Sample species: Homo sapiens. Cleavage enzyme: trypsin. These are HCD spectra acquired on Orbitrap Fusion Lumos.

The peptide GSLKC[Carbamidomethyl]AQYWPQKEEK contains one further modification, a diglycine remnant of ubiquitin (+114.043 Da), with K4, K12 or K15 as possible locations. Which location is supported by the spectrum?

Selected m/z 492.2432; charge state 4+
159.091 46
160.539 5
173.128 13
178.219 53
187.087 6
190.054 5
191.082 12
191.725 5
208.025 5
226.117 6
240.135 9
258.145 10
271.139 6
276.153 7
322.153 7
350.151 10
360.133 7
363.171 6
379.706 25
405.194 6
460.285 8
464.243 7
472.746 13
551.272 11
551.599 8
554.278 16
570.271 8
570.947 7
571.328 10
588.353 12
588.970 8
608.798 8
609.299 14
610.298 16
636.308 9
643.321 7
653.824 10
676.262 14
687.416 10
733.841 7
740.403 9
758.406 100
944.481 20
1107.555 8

It is on K4, making the peptide GSLK[GG]C[Carbamidomethyl]AQYWPQKEEK. Modification at K4 explains y6^2+ at 379.706, y6 at 758.406 and y7 at 944.481; modification at K12 does not. The ions y6^2+ at 379.706, y6 at 758.406 and y7 at 944.481 fit K4 and not K15.

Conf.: very high
Peak labels: 276.153 = y2; 405.194 = y3; 758.406 = y6; 379.706 = y6^2+; 944.481 = y7; 472.746 = y7^2+; 1107.555 = y8; 554.278 = y8^2+; 653.824 = y10^2+; 733.841 = y11^2+; 570.271 = y12^3+; 258.145 = b3; 609.299 = y9-18^2+; 240.135 = b3-18; 226.117 = int. PQ; 322.153 = int. YW-28; 350.151 = int. YW; 360.133 = int. C[Carbamidomethyl]AQ; 159.091 = W immonium